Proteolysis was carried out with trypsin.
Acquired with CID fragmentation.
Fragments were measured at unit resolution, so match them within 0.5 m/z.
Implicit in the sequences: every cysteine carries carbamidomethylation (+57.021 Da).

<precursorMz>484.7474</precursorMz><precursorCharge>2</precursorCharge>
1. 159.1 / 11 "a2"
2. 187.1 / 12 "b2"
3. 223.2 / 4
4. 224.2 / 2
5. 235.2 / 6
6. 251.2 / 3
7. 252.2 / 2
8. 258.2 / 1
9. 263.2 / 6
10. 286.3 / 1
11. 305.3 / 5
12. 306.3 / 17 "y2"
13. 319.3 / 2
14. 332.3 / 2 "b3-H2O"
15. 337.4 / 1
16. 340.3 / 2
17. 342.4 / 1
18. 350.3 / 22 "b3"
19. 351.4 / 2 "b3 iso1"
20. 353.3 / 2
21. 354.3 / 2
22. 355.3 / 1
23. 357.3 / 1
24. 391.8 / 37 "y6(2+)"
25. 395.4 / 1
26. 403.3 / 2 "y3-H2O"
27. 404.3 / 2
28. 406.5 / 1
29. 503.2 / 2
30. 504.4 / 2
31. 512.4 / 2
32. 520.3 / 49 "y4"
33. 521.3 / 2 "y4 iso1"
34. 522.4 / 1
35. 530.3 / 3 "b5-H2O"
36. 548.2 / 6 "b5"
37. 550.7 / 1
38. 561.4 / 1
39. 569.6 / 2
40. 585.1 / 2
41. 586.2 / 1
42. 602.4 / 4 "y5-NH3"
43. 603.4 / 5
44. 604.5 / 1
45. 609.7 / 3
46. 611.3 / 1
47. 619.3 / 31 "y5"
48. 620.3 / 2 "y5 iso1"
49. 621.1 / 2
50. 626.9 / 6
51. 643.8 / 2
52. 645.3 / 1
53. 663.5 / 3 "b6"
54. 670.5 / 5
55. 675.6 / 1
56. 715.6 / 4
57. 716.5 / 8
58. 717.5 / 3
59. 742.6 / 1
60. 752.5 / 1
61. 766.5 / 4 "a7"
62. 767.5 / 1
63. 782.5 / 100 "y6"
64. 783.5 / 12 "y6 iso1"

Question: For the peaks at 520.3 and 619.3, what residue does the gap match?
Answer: The residue matching the gap of 99.0 is valine (V), residue mass 99.1.

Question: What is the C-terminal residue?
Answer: Arginine, R.

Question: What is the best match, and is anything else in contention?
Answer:
#1 SVYVVDMR - secure

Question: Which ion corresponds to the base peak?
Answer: m/z 782.5 is y6: the last 6 residues (YVVDMR), charge 1+.